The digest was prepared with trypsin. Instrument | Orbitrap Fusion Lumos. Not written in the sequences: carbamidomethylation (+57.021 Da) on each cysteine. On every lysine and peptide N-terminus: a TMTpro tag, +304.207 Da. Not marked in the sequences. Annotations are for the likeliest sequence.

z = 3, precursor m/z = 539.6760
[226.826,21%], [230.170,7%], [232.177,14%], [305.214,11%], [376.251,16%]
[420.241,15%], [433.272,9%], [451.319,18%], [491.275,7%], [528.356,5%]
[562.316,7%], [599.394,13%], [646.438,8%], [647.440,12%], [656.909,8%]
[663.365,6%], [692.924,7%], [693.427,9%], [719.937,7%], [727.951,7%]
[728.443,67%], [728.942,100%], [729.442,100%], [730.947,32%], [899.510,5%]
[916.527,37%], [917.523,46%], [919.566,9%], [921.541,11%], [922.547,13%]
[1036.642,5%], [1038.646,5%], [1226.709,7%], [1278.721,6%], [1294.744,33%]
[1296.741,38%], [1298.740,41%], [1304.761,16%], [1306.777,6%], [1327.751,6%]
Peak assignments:
451.319 y1
376.251 y5+++
420.241 b1
599.394 y6++
305.214 whole tag
491.275 b2
562.316 b3
663.365 b4
528.356 y4++
Interpretation: DAATAKK
Probability: 0.90
Other contenders: -
PTMs: only the fixed ones | Formula: C53[13C]21H128N12[15N]6O20 | Precursor mass error: -1.1 ppm | Share of listed intensity explained: 12% | Bond coverage: 5 of 6 | Residues whose order the peaks leave open: A5-K6